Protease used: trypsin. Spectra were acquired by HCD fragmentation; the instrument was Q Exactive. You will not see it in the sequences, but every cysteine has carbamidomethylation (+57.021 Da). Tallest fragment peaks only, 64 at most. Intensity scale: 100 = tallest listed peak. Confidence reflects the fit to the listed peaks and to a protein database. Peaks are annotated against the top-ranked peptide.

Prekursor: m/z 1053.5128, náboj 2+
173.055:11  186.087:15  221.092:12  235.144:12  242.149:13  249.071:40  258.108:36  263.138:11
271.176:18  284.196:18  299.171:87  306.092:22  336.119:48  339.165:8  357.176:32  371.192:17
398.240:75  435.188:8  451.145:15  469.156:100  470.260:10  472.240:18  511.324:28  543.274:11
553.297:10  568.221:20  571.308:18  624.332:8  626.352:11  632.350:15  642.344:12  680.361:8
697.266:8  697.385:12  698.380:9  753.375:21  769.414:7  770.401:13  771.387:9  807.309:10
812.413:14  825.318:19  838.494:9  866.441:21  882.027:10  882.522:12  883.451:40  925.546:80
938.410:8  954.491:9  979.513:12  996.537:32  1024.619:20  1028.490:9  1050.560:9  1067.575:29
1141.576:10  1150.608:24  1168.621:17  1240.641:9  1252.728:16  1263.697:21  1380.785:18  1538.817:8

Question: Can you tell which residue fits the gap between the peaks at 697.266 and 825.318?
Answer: The difference is 128.052, which corresponds to glutamine (Q), residue mass 128.059.

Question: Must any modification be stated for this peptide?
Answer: The answer is no.

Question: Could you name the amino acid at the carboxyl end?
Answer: D, aspartate.

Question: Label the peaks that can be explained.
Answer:
249.071  y2
306.092  y3
469.156  y4
568.221  y5
697.266  y6
825.318  y7
938.410  y8
186.087  b2
299.171  b3
398.240  b4
511.324  b5
697.385  b7
812.413  b8
883.451  b9
996.537  b10
1067.575  b11
1168.621  b12
1538.817  b15
451.145  y4-H2O
807.309  y7-H2O
680.361  b7-NH3
979.513  b10-NH3
1150.608  b12-H2O
1263.697  b13-H2O
271.176  a3
173.055  internal-GD
221.092  internal-YG
235.144  internal-VY-CO
242.149  internal-IQ
258.108  internal-QE
263.138  internal-VY
284.196  internal-ALV
336.119  internal-YGD
339.165  internal-QEV-H2O
357.176  internal-QEV
371.192  internal-IQE
435.188  internal-VYGD
470.260  internal-IQEV
472.240  internal-TIQE

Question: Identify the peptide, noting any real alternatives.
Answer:
1. NALVLGEDALATIQEVYGDD	near certain, 99%

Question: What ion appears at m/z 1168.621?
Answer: The ion at m/z 1168.621 is b12, corresponding to the first 12 residues (NALVLGEDALAT), charge 1+.

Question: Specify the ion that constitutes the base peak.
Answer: What appears at m/z 469.156 is y4, namely the last 4 residues (YGDD), charge 1+.

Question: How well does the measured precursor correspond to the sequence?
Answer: The calculated m/z comes out at 1053.5155, for an error of -2.6 ppm.